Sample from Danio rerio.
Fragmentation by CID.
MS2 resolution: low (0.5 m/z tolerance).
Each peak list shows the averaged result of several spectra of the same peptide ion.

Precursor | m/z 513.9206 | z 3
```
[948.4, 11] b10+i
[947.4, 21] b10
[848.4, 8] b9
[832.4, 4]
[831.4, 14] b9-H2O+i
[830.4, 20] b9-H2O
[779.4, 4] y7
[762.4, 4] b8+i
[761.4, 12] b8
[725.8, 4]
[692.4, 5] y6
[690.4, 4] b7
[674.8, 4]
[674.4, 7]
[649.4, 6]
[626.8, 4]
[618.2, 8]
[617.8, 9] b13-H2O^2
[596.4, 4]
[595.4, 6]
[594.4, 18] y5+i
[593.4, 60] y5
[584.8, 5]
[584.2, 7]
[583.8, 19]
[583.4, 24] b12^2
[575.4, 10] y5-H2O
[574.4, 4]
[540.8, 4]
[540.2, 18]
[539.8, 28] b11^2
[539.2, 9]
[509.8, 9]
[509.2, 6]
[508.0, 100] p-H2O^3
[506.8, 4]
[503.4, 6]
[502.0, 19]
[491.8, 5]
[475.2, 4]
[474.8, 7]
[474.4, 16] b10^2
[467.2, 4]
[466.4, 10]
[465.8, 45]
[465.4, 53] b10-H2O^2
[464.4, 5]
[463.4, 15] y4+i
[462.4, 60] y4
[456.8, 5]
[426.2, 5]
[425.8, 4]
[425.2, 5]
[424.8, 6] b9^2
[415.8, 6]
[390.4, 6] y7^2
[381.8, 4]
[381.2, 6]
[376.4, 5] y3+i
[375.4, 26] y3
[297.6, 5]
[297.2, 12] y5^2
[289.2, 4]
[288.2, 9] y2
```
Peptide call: APYSGDVASVMSSIR (0.99)
Modified residues: none
Matched intensity: 67%